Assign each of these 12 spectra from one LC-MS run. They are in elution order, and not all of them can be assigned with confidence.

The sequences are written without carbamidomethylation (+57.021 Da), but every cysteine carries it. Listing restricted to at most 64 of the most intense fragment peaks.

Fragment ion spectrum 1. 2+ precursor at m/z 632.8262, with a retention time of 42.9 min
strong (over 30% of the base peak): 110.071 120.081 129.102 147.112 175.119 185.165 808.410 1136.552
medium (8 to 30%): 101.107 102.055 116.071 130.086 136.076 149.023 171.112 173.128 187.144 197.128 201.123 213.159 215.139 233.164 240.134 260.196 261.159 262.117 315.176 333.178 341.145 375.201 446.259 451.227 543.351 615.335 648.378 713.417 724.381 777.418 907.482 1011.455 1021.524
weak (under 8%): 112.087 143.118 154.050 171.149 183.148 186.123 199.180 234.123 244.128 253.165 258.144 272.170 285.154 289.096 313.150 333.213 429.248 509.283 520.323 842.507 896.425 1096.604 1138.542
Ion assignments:
mz,ion
120.081,immonium F
175.119,y1
808.410,y6
1136.552,y9
1021.524,y8
375.201,int. QFV
907.482,y7
341.145,b3-NH3
648.378,y5
101.107,a1
520.323,y4
112.087,immonium R-NH3
244.128,b2
Interpretation: KDNVCQFVVR - very strong, 99%
Monoisotopic mass: 1263.6394 Da | Error: -1.2 ppm | Bond coverage: 7 of 9 | Organism: Schistosoma mansoni

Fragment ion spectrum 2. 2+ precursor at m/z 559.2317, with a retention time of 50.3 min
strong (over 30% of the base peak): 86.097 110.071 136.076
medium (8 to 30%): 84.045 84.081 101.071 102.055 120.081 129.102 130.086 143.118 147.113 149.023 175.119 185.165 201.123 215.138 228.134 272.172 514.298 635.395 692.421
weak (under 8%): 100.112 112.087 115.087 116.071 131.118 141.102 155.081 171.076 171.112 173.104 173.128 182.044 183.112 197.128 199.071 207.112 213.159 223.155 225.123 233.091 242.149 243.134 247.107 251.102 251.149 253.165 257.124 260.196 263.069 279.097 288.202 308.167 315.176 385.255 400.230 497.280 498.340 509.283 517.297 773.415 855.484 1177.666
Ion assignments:
mz,ion
136.076,immonium Y
129.102,y1-H2O
84.081,immonium K-NH3
147.113,y1
84.045,immonium E-H2O
130.086,y1-NH3
102.055,immonium E
251.102,a2
279.097,b2
Interpretation: YDEM[Oxidation]VDAMK - moderate, 65%; YDEMVDAM[Oxidation]K - very weak, 20%
Organism: Schistosoma mansoni
Likely co-fragmented peptide: DM[Oxidation]YGHILPR (2+, m/z 559.27): y1 175.119, b2 263.069, y2 272.172, y3 385.255, y4 498.340, y5 635.395, y6 692.421, y7 855.484

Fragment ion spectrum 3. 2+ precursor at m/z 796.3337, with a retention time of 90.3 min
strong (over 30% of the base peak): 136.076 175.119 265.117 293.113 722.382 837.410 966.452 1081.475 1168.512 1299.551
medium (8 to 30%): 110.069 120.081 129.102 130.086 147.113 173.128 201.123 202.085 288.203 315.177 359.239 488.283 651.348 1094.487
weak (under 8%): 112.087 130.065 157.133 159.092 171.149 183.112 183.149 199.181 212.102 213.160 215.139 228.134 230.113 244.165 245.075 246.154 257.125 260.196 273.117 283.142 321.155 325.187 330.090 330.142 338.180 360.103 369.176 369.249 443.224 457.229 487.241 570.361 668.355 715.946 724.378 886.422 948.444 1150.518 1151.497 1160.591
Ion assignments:
mz,ion
136.076,immonium Y
265.117,a2
1168.512,y10
293.113,b2
175.119,y1
1299.551,y11
722.382,y6
966.452,y8
837.410,y7
1081.475,y9
651.348,y5
359.239,y3
488.283,y4
948.444,y8-H2O
246.154,y2
245.075,int. DE
112.087,immonium R-NH3
360.103,int. DED
Interpretation: YEMSDEDAYELAR - very strong, 99%
Monoisotopic mass: 1590.6508 Da | Error: +1.3 ppm | Bond coverage: 11 of 12 | Organism: Schistosoma mansoni

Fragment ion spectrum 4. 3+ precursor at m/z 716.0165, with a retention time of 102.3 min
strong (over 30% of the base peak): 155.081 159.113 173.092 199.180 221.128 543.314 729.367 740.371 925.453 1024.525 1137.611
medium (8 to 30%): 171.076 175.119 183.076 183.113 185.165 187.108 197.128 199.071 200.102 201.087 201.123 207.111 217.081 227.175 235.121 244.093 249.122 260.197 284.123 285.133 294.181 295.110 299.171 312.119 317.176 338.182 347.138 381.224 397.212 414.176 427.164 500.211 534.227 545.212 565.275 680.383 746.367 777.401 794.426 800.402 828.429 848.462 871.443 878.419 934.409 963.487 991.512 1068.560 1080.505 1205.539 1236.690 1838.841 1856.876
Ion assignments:
mz,ion
543.314,y5
1137.611,y10
1024.525,y9
925.453,y8
173.092,a2
183.076,b2-H2O
201.087,b2
284.123,int. PGE
347.138,int. M[Oxidation]AQ
1236.690,y11
260.197,y2
312.119,b3-H2O
299.171,int. AQV
Interpretation: EAESFM[Oxidation]AQVIVMNHPGEIK - very strong, 99%
Monoisotopic mass: 2145.0235 Da | Error: +2.0 ppm | Bond coverage: 7 of 18 | Organism: Schistosoma mansoni

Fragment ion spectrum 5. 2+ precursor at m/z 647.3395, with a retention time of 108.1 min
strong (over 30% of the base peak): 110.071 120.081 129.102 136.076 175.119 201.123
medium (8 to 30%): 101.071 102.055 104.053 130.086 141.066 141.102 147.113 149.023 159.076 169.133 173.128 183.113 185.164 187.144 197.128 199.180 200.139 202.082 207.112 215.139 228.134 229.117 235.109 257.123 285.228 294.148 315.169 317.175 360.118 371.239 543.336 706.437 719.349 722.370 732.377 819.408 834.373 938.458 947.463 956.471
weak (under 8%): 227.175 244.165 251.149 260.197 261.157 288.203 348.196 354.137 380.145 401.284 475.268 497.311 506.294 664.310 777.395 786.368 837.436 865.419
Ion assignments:
mz,ion
110.071,immonium H
175.119,y1
819.408,y7
101.071,immonium Q
956.471,y8
732.377,y6
197.128,a2
207.112,b2-H2O
315.169,int. LNS
938.458,y8-H2O
475.268,b4
Interpretation: [Gln->pyro-Glu]-QLIHSGWLNSR - strong, 90%
Monoisotopic mass: 1292.6626 Da | Error: +1.5 ppm | Bond coverage: 4 of 10

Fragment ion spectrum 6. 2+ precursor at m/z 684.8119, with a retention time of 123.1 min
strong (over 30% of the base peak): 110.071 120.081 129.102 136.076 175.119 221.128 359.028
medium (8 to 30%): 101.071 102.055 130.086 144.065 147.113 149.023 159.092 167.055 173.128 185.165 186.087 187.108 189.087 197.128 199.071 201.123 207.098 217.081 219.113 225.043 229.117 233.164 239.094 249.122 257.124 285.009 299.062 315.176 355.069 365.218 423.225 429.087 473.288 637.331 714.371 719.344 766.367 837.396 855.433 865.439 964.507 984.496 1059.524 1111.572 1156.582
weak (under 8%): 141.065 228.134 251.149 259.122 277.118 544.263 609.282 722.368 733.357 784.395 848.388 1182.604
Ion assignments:
mz,ion
120.081,immonium F
129.102,y1-H2O
147.113,y1
130.086,y1-NH3
189.087,a2
199.071,b2-H2O
217.081,b2
837.396,y7
102.055,immonium E
423.225,y3
722.368,y6
609.282,y5
Interpretation: DTDSLDLADFEK - very strong, 99%
Monoisotopic mass: 1367.6093 Da | Error: -0.0 ppm | Bond coverage: 6 of 11

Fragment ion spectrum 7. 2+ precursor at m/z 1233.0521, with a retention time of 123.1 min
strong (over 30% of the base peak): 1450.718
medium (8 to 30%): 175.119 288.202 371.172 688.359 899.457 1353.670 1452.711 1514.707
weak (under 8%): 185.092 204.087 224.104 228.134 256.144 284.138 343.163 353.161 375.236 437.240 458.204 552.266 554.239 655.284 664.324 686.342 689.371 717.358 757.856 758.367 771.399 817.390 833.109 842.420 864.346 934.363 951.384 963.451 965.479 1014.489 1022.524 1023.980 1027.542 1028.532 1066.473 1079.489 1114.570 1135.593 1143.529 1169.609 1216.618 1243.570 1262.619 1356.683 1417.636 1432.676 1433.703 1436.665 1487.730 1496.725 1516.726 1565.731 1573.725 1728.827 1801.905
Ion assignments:
mz,ion
1450.718,y14-CH4SO
899.457,y9-CH4SO
1514.707,y14
688.359,y6
1353.670,y13-CH4SO
371.172,b3
175.119,y1
288.202,y2
963.451,y9
1014.489,y10-CH4SO
185.092,b2
458.204,b4
353.161,b3-H2O
951.384,b8
375.236,y3
1143.529,y11-CH4SO
552.266,int. PPLED
1496.725,y14-H2O
554.239,b5-H2O
817.390,y7-H2O
437.240,int. PPLE
655.284,b6-H2O
934.363,b8-NH3
771.399,y7-CH4SO
757.856,y14(2+)
Interpretation: SPWSNTYDPPLEDGAM[Oxidation]PSESLR - strong, 90%
Monoisotopic mass: 2464.0853 Da | Error: +1.8 ppm | Bond coverage: 9 of 21 | Organism: Schistosoma mansoni

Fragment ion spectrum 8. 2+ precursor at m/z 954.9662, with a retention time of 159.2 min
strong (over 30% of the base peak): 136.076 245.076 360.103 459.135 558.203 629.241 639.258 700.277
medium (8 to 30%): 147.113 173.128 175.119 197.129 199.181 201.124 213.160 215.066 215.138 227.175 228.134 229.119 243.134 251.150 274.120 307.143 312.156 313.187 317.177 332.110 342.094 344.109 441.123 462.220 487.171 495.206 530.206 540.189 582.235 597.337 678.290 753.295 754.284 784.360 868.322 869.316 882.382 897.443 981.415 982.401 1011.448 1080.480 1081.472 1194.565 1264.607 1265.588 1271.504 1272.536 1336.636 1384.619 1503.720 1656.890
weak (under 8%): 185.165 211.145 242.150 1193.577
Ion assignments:
mz,ion
227.175,b2
199.181,a2
882.382,y8
147.113,y1
1271.504,y11
201.124,y2-NH3
678.290,y6
462.220,y4
Interpretation: LLVQAIMEEGFSEDEAK - strong, 90%
Monoisotopic mass: 1907.9186 Da | Error: -0.4 ppm | Bond coverage: 6 of 16 | Organism: Schistosoma mansoni

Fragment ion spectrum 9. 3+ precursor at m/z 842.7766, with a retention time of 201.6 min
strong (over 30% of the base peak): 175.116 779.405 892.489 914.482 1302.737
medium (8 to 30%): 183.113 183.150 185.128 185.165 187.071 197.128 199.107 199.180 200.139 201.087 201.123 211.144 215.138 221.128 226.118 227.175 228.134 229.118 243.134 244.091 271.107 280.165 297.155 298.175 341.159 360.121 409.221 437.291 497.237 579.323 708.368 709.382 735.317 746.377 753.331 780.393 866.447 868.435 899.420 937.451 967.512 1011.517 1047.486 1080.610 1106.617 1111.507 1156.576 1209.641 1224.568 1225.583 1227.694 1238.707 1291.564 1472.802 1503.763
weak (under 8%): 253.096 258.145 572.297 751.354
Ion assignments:
mz,ion
1302.737,y12
892.489,y8
779.405,y7
175.116,y1
708.368,y6
1106.617,y10
298.175,int. PVT
280.165,int. PVT-H2O
341.159,b3-H2O
579.323,y5
1224.568,b11
1111.507,b10
409.221,y3
899.420,b8-H2O
Interpretation: WTAICGLDHGIPVTLIAEAVFSR - strong, 90%
Monoisotopic mass: 2525.3101 Da | Error: -0.8 ppm | Bond coverage: 9 of 22 | Organism: Schistosoma mansoni

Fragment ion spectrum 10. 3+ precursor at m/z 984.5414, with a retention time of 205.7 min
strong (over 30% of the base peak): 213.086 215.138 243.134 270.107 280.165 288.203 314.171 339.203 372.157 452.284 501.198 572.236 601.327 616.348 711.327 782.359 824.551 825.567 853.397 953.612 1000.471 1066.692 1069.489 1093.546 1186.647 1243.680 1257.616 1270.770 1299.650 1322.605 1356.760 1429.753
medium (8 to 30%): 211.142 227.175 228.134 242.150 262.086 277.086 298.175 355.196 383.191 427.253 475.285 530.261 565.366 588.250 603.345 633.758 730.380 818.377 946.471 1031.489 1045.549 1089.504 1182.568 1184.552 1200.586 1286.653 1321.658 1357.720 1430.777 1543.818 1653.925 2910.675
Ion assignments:
mz,ion
853.397,b8
1270.770,y11
339.203,int. PLQ
824.551,y7
1069.489,b10-H2O
270.107,int. GPD
1066.692,y9
1000.471,b9
953.612,y8
452.284,int. PLQL
711.327,b6
1299.650,b12
782.359,b7
1200.586,b11
1182.568,b11-H2O
530.261,int. PDLGF
383.191,int. GPDL
Interpretation: TVMNHQAAFSLVGPDLGFIEPLQLLLK - strong, 90%
Monoisotopic mass: 2950.5990 Da | Error: +1.1 ppm | Bond coverage: 10 of 26

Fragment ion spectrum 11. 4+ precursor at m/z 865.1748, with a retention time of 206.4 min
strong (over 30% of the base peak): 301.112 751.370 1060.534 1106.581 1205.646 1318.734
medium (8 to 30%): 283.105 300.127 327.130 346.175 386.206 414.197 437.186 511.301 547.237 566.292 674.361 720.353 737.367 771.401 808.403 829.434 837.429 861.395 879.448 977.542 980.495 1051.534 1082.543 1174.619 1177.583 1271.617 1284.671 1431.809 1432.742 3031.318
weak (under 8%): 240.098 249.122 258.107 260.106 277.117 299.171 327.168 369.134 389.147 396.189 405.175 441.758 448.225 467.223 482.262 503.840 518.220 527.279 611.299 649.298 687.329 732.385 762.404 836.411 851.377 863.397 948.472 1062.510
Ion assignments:
mz,ion
1060.534,y9
674.361,y5
808.403,y14-NH3(2+)
511.301,y4
1174.619,b10
1284.671,y11-NH3
1432.742,y12
851.377,b7
Interpretation: LAMQEFMILPTGASSFTEAMQIGTEVYHNLK - weak, 60%

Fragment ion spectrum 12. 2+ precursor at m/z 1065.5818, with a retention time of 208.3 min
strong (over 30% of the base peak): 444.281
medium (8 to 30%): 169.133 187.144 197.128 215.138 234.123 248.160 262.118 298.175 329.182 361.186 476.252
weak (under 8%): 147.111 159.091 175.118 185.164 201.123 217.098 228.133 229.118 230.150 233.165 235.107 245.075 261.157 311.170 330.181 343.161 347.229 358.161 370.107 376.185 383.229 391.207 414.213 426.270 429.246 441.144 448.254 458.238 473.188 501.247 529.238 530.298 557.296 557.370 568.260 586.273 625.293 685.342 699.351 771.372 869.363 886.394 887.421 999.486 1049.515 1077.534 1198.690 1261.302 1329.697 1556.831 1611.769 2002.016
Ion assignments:
mz,ion
444.281,y4
248.160,y2
329.182,b3
187.144,a2
215.138,b2
262.118,int. NF
234.123,int. NF-CO
476.252,b4
361.186,int. NFV
197.128,b2-H2O
298.175,int. PVT
228.133,int. LN
358.161,int. LDE
448.254,a4
414.213,int. LNW
343.161,int. DLN
557.370,y5
159.091,immonium W
230.150,y2-H2O
201.123,int. VT
458.238,b4-H2O
147.111,y1
229.118,int. LD
245.075,int. DE
311.170,b3-H2O
529.238,int. DLNW
426.270,y4-H2O
1198.690,y10
473.188,int. DELD
347.229,y3
Interpretation: TLNFVLDELDLNWIPVTK - very strong, 99%
Monoisotopic mass: 2129.1409 Da | Error: +3.8 ppm | Bond coverage: 9 of 17 | Organism: Schistosoma mansoni

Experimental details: Sample organism: Schistosoma mansoni. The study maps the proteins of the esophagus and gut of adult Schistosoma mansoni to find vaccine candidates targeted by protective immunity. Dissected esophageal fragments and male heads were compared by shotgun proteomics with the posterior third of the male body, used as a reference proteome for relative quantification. Digestion: trypsin.